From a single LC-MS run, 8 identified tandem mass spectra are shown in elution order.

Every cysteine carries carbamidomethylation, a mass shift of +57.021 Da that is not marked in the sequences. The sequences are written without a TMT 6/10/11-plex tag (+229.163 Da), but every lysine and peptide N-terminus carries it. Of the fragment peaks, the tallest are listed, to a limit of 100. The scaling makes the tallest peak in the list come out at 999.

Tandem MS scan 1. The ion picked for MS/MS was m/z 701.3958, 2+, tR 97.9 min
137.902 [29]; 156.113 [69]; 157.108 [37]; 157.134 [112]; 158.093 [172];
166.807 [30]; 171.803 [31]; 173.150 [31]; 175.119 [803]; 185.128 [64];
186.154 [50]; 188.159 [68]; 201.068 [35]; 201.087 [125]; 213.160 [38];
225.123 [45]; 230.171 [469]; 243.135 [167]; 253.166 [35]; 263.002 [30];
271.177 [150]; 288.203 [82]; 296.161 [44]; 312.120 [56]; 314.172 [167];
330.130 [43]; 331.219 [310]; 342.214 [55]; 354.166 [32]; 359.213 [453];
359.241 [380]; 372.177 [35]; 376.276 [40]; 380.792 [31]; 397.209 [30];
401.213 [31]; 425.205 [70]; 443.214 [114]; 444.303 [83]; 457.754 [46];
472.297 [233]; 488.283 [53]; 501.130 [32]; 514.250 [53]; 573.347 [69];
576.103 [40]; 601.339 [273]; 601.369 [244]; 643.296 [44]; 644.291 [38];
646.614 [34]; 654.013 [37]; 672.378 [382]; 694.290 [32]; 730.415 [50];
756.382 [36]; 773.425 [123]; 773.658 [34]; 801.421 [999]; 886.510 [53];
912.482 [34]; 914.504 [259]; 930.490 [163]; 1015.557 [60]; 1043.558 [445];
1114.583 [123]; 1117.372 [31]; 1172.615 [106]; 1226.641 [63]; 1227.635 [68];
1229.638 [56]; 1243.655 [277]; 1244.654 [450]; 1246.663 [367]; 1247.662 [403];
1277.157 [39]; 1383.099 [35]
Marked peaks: [(175.119, "y1 +R"), (288.203, "y2 +L"), (359.241, "y3 +A"), (488.283, "y4 +E"), (601.369, "y5 +I"), (730.415, "y6 +E"), (672.378, "b4"), (801.421, "b5 +E"), (914.504, "b6 +I"), (1114.583, "b8 +EA"), (157.108, "y1-H2O"), (158.093, "y1-NH3"), (271.177, "y2-NH3"), (342.214, "y3-NH3"), (773.425, "a5"), (886.510, "a6"), (296.161, "int(IEA-H2O)"), (314.172, "int(IEA)"), (354.166, "int(LEE-H2O)"), (372.177, "int(LEE)"), (443.214, "int(EIEA)"), (230.171, "whole tag")]
Top hit: ALEEEIEALR (secure)
Modified residues: only the fixed ones
Protein: Polyamine-modulated factor 1-binding protein 1 (Pmfbp1, Q9WVQ0)
Position in protein: 648-657

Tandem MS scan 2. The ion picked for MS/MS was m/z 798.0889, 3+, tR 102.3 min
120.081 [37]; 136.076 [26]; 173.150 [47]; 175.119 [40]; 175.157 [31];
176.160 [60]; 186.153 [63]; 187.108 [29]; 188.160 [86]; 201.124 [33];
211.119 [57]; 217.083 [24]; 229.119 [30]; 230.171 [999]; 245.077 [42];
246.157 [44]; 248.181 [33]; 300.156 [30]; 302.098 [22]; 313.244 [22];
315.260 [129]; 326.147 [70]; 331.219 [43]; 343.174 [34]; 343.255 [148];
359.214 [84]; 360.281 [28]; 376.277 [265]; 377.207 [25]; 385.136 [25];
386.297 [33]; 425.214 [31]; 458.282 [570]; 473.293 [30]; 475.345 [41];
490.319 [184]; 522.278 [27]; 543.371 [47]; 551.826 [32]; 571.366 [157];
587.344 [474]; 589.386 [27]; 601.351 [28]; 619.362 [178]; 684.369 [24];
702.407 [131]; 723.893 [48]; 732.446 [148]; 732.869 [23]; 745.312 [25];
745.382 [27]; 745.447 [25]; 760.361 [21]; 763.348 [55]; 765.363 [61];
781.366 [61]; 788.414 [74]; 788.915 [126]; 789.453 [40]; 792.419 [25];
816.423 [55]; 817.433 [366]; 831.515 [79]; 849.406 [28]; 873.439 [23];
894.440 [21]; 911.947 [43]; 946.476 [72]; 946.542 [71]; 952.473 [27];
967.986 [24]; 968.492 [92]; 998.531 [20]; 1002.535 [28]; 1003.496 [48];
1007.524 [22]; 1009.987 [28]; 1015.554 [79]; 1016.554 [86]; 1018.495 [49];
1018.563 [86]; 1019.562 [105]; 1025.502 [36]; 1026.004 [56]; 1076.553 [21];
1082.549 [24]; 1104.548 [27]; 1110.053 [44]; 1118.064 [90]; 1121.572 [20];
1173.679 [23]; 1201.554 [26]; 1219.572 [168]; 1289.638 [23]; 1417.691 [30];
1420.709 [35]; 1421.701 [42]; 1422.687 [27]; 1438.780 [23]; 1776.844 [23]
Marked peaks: [(376.277, "y1 +K"), (490.319, "y2 +N"), (619.362, "y3 +E"), (732.446, "y4 +L"), (831.515, "y5 +V"), (946.542, "y6 +D"), (551.826, "y7²⁺ +R"), (1173.679, "y8 +A"), (587.344, "y8²⁺"), (723.893, "y11²⁺ +GTD"), (788.414, "y12²⁺ +E"), (967.986, "y15²⁺ +LMD"), (1025.502, "y16²⁺ +D"), (343.255, "b1 +L"), (458.282, "b2 +D"), (571.366, "b3 +L"), (702.407, "b4 +M"), (817.433, "b5 +D"), (946.476, "b6 +E"), (1003.496, "b7 +G"), (1104.548, "b8 +T"), (1219.572, "b9 +D"), (781.366, "b12²⁺ +ARD"), (473.293, "y2-NH3"), (601.351, "y3-H2O"), (1201.554, "b9-H2O"), (315.260, "a1"), (543.371, "a3"), (1076.553, "a8"), (792.419, "prec-NH3³⁺"), (201.124, "int(DL-CO)"), (217.083, "int(TD)"), (229.119, "int(DL)"), (245.077, "int(DE)"), (302.098, "int(DEG)"), (343.174, "int(DAR)"), (230.171, "whole tag"), (788.915, "y12²⁺ M+1"), (1026.004, "y16²⁺ M+1")]
Top hit: LDLMDEGTDARDVLENK (secure)
Modified residues: only the fixed ones

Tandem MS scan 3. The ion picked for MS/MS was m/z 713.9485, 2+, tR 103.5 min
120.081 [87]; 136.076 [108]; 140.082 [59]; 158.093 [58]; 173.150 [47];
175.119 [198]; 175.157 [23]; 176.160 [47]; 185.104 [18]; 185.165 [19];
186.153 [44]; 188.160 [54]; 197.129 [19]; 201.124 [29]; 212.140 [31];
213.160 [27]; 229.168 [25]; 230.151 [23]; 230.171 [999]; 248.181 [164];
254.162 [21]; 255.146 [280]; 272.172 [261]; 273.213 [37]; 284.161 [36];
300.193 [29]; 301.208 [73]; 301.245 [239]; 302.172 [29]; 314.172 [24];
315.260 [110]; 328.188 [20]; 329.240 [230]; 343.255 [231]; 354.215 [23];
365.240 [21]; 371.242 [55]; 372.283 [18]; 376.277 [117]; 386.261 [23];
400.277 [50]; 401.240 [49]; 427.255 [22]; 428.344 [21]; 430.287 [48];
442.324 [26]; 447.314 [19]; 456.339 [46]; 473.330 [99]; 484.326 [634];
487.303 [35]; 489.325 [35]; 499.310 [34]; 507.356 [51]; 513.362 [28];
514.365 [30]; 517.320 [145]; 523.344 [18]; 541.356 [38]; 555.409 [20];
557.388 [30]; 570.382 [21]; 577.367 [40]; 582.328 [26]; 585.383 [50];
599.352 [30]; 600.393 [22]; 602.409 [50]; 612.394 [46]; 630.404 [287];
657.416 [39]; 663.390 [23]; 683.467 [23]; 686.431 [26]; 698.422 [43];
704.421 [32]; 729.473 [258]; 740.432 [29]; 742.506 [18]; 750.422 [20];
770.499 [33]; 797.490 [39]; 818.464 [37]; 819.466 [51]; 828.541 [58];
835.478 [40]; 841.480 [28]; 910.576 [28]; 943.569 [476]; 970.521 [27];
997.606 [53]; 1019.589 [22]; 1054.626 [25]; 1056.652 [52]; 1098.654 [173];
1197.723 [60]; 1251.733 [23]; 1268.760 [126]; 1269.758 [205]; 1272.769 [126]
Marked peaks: [(175.119, "y1 +R"), (272.172, "y2 +P"), (371.242, "y3 +V"), (484.326, "y4 +I"), (599.352, "y5 +D"), (698.422, "y6 +V"), (797.490, "y7 +V"), (910.576, "y8 +L"), (997.606, "y9 +S"), (499.310, "y9²⁺"), (1098.654, "y10 +T"), (329.240, "b1 +V"), (430.287, "b2 +T"), (517.320, "b3 +S"), (630.404, "b4 +L"), (729.473, "b5 +V"), (828.541, "b6 +V"), (943.569, "b7 +D"), (1056.652, "b8 +I"), (158.093, "y1-NH3"), (254.162, "y2-H2O"), (255.146, "y2-NH3"), (354.215, "y3-NH3"), (582.328, "y5-NH3"), (612.394, "b4-H2O"), (301.245, "a1"), (489.325, "a3"), (602.409, "a4"), (185.165, "int(LV-CO)"), (197.129, "int(VP)"), (201.124, "int(SL)"), (213.160, "int(LV)"), (284.161, "int(TSL-H2O)"), (300.193, "int(SLV)"), (302.172, "int(TSL)"), (314.172, "int(VVD)"), (328.188, "int(VDI)"), (401.240, "int(TSLV)"), (427.255, "int(LVVD)"), (230.171, "whole tag")]
Top hit: VTSLVVDIVPR (secure)
Modified residues: only the fixed ones
Protein: Acylamino-acid-releasing enzyme (Apeh, Q8R146)
Position in protein: 340-350

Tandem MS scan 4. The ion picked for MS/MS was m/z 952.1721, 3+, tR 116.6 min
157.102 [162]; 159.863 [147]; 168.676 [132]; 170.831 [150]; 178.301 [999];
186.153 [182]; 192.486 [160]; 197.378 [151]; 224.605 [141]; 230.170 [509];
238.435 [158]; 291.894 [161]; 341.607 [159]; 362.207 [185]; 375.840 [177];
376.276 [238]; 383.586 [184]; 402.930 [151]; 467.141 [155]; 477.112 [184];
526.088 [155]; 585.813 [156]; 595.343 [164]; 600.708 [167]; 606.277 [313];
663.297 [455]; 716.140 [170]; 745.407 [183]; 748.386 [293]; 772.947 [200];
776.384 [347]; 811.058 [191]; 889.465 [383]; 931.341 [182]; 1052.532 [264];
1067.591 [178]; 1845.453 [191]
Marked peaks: [(376.276, "y1 +K"), (745.407, "y11²⁺"), (606.277, "b3 +CTD"), (663.297, "b4 +G"), (776.384, "b5 +I"), (889.465, "b6 +I"), (1052.532, "b7 +Y"), (362.207, "a1"), (748.386, "a5"), (230.170, "whole tag")]
Top hit: CTDGIIYVVDSVDVDRLEEAK (probable)
Modified residues: only the fixed ones
Protein: ADP-ribosylation factor-like protein 4C (Arl4c, P61208)
Position in protein: 85-105

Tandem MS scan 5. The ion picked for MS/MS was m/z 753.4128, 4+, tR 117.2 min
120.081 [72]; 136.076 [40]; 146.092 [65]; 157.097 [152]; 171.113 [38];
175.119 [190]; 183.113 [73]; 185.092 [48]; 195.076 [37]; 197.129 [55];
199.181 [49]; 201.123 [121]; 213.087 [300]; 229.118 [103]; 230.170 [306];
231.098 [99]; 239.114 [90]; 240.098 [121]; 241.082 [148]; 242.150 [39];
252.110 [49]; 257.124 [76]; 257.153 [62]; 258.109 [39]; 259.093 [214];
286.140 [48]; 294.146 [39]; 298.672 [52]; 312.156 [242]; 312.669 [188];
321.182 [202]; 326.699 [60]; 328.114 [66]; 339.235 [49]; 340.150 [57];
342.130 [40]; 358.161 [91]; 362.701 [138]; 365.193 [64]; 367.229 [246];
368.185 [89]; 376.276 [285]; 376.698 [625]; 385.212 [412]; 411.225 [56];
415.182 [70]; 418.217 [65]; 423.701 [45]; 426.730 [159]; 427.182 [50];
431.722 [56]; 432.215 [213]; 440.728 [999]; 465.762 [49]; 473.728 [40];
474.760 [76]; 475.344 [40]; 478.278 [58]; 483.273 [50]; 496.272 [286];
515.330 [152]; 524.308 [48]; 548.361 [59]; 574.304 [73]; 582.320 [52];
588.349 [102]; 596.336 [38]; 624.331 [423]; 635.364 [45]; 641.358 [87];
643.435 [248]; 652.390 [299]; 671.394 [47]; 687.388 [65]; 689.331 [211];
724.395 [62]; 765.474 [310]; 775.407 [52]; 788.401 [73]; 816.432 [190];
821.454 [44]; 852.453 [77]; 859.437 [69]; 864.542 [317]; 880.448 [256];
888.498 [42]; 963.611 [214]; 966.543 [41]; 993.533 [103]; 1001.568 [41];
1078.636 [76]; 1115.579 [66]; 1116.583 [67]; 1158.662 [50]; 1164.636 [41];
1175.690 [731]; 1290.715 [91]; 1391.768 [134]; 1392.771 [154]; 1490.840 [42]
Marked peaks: [(175.119, "y1 +R"), (515.330, "y4 +NLL"), (652.390, "y5 +H"), (326.699, "y5²⁺"), (765.474, "y6 +L"), (864.542, "y7 +V"), (963.611, "y8 +V"), (1078.636, "y9 +D"), (1175.690, "y10 +P"), (588.349, "y10²⁺"), (1290.715, "y11 +D"), (1490.840, "y13 +VT"), (367.229, "b1 +H"), (496.272, "b2 +E"), (624.331, "b3 +Q"), (312.669, "b3²⁺"), (376.698, "b4²⁺ +Q"), (880.448, "b5 +Q"), (440.728, "b5²⁺"), (993.533, "b6 +L"), (582.320, "b8²⁺ +LG"), (635.364, "y5-NH3"), (1158.662, "y10-NH3"), (368.185, "b4-NH3²⁺"), (431.722, "b5-H2O²⁺"), (432.215, "b5-NH3²⁺"), (339.235, "a1"), (596.336, "a3"), (852.453, "a5"), (157.097, "int(GV)"), (171.113, "int(LG)"), (183.113, "int(VT-H2O)"), (185.092, "int(DP-CO)"), (201.123, "int(VT)"), (213.087, "int(DP)"), (229.118, "int(VE)"), (231.098, "int(EE-CO)"), (240.098, "int(EQ-H2O)"), (241.082, "int(EE-H2O)"), (242.150, "int(QL)"), (252.110, "int(HN)"), (257.124, "int(QQ)"), (258.109, "int(EQ)"), (259.093, "int(EE)"), (286.140, "int(GVE)"), (312.156, "int(PDV)"), (328.114, "int(DPD)"), (340.150, "int(VEE-H2O)"), (358.161, "int(VEE)"), (365.193, "int(LHN)"), (411.225, "int(PDVV)"), (415.182, "int(GVEE)"), (427.182, "int(DPDV)"), (478.278, "int(LHNL)"), (524.308, "int(PDVVL)"), (230.170, "whole tag")]
Top hit: HEQQQLLGVEEVTDPDVVLHNLLR (secure)
Modified residues: only the fixed ones
Protein: Deubiquitinating protein VCPIP1 (Vcpip1, Q8CDG3)
Position in protein: 76-99

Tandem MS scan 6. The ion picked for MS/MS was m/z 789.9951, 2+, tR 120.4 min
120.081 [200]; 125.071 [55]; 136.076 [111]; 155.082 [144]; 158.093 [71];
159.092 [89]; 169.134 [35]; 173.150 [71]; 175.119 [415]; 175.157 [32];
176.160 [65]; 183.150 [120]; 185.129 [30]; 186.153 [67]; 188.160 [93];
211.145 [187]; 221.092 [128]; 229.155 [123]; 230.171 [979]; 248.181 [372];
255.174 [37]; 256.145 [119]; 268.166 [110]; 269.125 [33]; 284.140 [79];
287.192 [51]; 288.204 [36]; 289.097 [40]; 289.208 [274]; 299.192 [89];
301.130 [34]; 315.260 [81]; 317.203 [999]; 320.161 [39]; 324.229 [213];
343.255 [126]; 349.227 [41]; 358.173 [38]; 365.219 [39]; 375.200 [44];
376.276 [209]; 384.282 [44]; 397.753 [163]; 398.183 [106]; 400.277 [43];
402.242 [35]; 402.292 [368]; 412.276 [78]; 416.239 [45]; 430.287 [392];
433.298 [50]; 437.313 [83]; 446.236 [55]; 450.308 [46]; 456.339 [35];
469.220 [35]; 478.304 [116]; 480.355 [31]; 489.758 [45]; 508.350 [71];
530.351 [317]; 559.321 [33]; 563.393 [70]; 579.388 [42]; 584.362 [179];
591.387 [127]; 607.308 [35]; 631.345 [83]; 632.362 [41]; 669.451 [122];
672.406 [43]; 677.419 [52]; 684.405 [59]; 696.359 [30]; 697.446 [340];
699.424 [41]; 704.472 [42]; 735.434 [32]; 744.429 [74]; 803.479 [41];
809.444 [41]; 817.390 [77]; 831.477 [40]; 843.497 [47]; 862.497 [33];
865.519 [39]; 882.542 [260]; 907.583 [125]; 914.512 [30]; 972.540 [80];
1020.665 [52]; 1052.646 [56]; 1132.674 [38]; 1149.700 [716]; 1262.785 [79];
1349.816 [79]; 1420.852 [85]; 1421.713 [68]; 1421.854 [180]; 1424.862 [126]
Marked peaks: [(175.119, "y1 +R"), (375.200, "y3 +AE"), (446.236, "y4 +A"), (559.321, "y5 +L"), (672.406, "y6 +L"), (882.542, "y8 +PL"), (1052.646, "y10 +GL"), (1149.700, "y11 +P"), (1262.785, "y12 +I"), (317.203, "b1 +S"), (430.287, "b2 +I"), (584.362, "b4 +PG"), (697.446, "b5 +L"), (907.583, "b7 +PL"), (1020.665, "b8 +L"), (158.093, "y1-NH3"), (358.173, "y3-NH3"), (865.519, "y8-NH3"), (1132.674, "y11-NH3"), (412.276, "b2-H2O"), (289.208, "a1"), (402.292, "a2"), (669.451, "a5"), (268.166, "int(IPG)"), (324.229, "int(LPL)"), (365.219, "int(PGLP)"), (437.313, "int(LPLL)"), (478.304, "int(PGLPL)"), (508.350, "int(PLLLA)"), (579.388, "int(PLLLAA)"), (591.387, "int(PGLPLL)"), (230.171, "whole tag")]
Top hit: SIPGLPLLLAAER (secure)
Modified residues: only the fixed ones
Protein: Tripartite motif-containing protein 46 (Trim46, Q7TNM2)
Position in protein: 557-569

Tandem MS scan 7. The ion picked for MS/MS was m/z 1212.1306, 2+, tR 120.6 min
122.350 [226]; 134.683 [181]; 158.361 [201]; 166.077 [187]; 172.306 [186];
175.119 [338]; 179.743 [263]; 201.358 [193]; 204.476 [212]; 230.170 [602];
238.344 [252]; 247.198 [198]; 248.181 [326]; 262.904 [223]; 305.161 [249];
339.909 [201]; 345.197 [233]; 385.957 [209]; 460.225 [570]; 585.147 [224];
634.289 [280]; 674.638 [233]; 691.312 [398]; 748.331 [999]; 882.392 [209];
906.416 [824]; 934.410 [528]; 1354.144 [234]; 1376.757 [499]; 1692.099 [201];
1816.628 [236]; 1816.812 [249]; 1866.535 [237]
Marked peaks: [(175.119, "y1 +R"), (1376.757, "y14"), (345.197, "b1 +D"), (460.225, "b2 +D"), (634.289, "b4 +SS"), (691.312, "b5 +G"), (748.331, "b6 +G"), (934.410, "b7 +W"), (305.161, "y2-NH3"), (906.416, "a7"), (230.170, "whole tag")]
Top hit: DDSSGGWLPLGGSGLSSVTVFR (probable)
Modified residues: only the fixed ones
Protein: Sprouty-related, EVH1 domain-containing protein 1 (Spred1, Q924S8)
Position in protein: 25-46

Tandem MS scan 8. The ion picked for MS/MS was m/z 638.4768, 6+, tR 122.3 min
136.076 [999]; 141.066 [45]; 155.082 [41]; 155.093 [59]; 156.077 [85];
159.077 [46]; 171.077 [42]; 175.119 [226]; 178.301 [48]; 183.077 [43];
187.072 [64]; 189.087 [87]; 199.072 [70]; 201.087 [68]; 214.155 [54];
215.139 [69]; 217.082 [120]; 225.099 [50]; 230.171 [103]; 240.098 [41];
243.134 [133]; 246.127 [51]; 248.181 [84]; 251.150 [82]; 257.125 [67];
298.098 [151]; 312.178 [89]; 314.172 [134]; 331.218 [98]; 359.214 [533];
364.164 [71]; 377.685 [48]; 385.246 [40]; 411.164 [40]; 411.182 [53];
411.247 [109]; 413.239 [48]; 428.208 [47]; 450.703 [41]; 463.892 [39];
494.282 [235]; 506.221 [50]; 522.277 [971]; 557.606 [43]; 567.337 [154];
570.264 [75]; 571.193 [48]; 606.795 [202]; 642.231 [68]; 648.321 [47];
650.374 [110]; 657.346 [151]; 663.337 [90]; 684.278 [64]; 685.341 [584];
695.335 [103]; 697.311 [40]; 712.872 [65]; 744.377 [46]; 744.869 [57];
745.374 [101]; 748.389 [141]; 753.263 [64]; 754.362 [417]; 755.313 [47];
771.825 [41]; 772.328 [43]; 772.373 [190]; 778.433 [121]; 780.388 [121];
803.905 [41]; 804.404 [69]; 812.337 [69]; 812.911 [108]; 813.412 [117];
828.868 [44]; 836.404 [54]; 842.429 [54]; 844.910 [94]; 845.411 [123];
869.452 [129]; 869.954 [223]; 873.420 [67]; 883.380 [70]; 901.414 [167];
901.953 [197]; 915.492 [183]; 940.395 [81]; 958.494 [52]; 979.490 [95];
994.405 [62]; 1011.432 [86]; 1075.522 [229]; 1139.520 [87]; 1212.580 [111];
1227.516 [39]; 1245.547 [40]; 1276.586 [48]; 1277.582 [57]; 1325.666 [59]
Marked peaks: [(175.119, "y1 +R"), (312.178, "y2 +H"), (411.247, "y3 +V"), (567.337, "y5 +GV"), (842.429, "y7 +QM[+15.9949]"), (979.490, "y8 +H"), (1139.520, "y9 +C"), (570.264, "y9²⁺"), (1276.586, "y10 +H"), (695.335, "y11²⁺ +L"), (463.892, "y11³⁺"), (744.869, "y12²⁺ +V"), (780.388, "y13²⁺ +A"), (844.910, "y14²⁺ +E"), (359.214, "b1 +E"), (522.277, "b2 +Y"), (685.341, "b3 +Y"), (772.373, "b4 +S"), (901.414, "b5 +E"), (1245.547, "b9"), (771.825, "b11²⁺ +HC"), (650.374, "y6-CH4SO"), (778.433, "y7-CH4SO"), (915.492, "y8-CH4SO"), (1075.522, "y9-CH4SO"), (1212.580, "y10-CH4SO"), (1325.666, "y11-CH4SO"), (663.337, "y11-CH4SO²⁺"), (712.872, "y12-CH4SO²⁺"), (748.389, "y13-CH4SO²⁺"), (812.911, "y14-CH4SO²⁺"), (836.404, "y14-NH3²⁺"), (754.362, "b4-H2O"), (331.218, "a1"), (494.282, "a2"), (657.346, "a3"), (744.377, "a4"), (873.420, "a5"), (141.066, "int(AS-H2O)"), (159.077, "int(AS)"), (183.077, "int(EA-H2O)"), (187.072, "int(AD)"), (189.087, "int(SE-CO)"), (199.072, "int(SE-H2O)"), (201.087, "int(EA)"), (215.139, "int(LE-CO)"), (217.082, "int(SE)"), (225.099, "int(SH)"), (243.134, "int(LE)"), (251.150, "int(LH)"), (257.125, "int(QQ)"), (298.098, "int(HC)"), (314.172, "int(LEA)"), (411.164, "int(DASH)"), (411.182, "int(HCI)"), (413.239, "int(LEAV)"), (136.076, "Y immonium"), (230.171, "whole tag"), (745.374, "y12²⁺ M+1"), (772.328, "b11²⁺ M+1"), (813.412, "y14-CH4SO²⁺ M+1"), (845.411, "y14²⁺ M+1"), (1277.582, "y10 M+1")]
Top hit: EYYSEADASHCIQQILEAVLHCHQM[+15.9949]GVVHR (secure)
Modified residues: oxidation on M25

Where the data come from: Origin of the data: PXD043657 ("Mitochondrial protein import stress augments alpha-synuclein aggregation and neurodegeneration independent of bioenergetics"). Species sampled: Mus musculus. Mouse model of Parkinson disease expressing A53T alpha-synuclein was compared with the same model carrying a mild mitochondrial protein import clogger (Ant1 mutant). Detergent-insoluble fractions of spinal cord were analysed by TMT proteomics to find co-aggregating mitochondrial proteins. The sample: material: spinal cord, Triton X-100 insoluble fraction; extract: 0.5% Triton X-100 insoluble fraction. The protease here was trypsin. Analysis was carried out on Orbitrap Fusion Lumos.